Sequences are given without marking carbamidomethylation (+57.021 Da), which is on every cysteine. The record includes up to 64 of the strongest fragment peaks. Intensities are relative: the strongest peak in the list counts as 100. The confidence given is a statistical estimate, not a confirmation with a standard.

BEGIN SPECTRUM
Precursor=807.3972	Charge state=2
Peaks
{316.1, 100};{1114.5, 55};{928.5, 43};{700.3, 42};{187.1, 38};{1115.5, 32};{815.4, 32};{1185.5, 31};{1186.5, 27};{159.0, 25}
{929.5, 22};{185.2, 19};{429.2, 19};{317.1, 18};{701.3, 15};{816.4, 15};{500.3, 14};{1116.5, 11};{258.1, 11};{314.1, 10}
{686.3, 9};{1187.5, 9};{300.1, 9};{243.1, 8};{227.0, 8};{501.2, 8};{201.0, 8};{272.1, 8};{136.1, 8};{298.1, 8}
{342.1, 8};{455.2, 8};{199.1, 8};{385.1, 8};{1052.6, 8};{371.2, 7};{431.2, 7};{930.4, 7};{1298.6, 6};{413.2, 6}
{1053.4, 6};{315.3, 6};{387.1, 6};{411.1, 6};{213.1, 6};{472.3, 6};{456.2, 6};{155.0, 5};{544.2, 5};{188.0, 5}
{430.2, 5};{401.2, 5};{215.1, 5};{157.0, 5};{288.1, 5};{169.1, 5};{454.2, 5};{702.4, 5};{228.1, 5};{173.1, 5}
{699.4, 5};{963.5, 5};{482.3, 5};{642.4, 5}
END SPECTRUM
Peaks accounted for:
316.1  y2 or b3
1114.5  y9
928.5  y8
700.3  y6
187.1  b2
1115.5  y9 13C
815.4  y7
1185.5  y10
1186.5  y10 13C
929.5  y8 13C
185.2  y1
429.2  b4
701.3  y6 13C
816.4  y7 13C
500.3  b5
686.3  b6
298.1  b3-H2O
1052.6  b10-H2O
431.2  y3
413.2  y3-H2O
1053.4  b10-H2O 13C
411.1  b4-H2O
472.3  a5
544.2  y4
430.2  b4 13C
401.2  a4
288.1  a3
169.1  b2-H2O
482.3  b5-H2O
Ranked matches: {"DAELAWIDGVLDMR[Label:13C(6)15N(4)]": "good"}
PTMs: a heavy SILAC label on R14
Chemical formula: C64[13C]6H110N14[15N]4O23S
Mass error: +0.2 ppm
Share of listed intensity explained: 69%
Bond coverage: 9 of 13
Order not shown by the fragments: D1-A2, E3-L4, G9-V10, D12-M13

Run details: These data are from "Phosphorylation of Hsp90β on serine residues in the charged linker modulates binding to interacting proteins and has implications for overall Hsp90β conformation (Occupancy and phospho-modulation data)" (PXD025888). This sample is of Homo sapiens origin. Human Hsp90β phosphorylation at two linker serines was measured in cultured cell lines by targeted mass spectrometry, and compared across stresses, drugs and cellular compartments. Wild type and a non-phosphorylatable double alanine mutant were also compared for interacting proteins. Note that the instrument was Orbitrap Fusion. Fragment tolerance: 0.5 m/z.